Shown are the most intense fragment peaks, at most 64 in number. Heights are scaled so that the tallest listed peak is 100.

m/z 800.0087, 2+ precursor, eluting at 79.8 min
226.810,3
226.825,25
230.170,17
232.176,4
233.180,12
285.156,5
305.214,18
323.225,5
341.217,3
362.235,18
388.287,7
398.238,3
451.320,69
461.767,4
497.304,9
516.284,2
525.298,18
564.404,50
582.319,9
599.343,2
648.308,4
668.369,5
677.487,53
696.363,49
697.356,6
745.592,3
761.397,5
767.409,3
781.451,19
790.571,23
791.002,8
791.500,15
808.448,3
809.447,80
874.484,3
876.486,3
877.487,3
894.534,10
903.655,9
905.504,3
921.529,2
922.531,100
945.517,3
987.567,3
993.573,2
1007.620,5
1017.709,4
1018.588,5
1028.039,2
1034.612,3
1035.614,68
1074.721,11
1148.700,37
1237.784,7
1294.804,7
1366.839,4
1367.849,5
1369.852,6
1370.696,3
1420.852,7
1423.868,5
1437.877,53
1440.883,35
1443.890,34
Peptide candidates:
  [TMTpro]-GYGNLIIIK[TMTpro], probability 0.99
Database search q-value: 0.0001 | Precursor neutral mass: 1598.003 Da
Fragment matches:
226.810,3 (n/a)
226.825,25 (n/a)
230.170,17 (n/a)
232.176,4 (n/a)
233.180,12 (n/a)
285.156,5 (int(GNL))
305.214,18 (cleaved tag)
323.225,5 (n/a)
341.217,3 (int(NLI))
362.235,18 (b1)
388.287,7 (n/a)
398.238,3 (int(GNLI))
451.320,69 (y1)
461.767,4 (n/a)
497.304,9 (a2)
516.284,2 (n/a)
525.298,18 (b2)
564.404,50 (y2)
582.319,9 (b3)
599.343,2 (n/a)
648.308,4 (n/a)
668.369,5 (a4)
677.487,53 (y3)
696.363,49 (b4)
697.356,6 (n/a)
745.592,3 (n/a)
761.397,5 (n/a)
767.409,3 (n/a)
781.451,19 (a5)
790.571,23 (y4)
791.002,8 (parent-18^2)
791.500,15 (parent-17^2)
808.448,3 (n/a)
809.447,80 (b5)
874.484,3 (n/a)
876.486,3 (n/a)
877.487,3 (n/a)
894.534,10 (a6)
903.655,9 (y5)
905.504,3 (b6-17)
921.529,2 (n/a)
922.531,100 (b6)
945.517,3 (n/a)
987.567,3 (n/a)
993.573,2 (n/a)
1007.620,5 (a7)
1017.709,4 (n/a)
1018.588,5 (b7-17)
1028.039,2 (n/a)
1034.612,3 (n/a)
1035.614,68 (b7)
1074.721,11 (y7)
1148.700,37 (b8)
1237.784,7 (y8)
1294.804,7 (n/a)
1366.839,4 (n/a)
1367.849,5 (n/a)
1369.852,6 (n/a)
1370.696,3 (n/a)
1420.852,7 (n/a)
1423.868,5 (n/a)
1437.877,53 (n/a)
1440.883,35 (n/a)
1443.890,34 (n/a)

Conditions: The protease used was trypsin. Acquired on Orbitrap Fusion Lumos.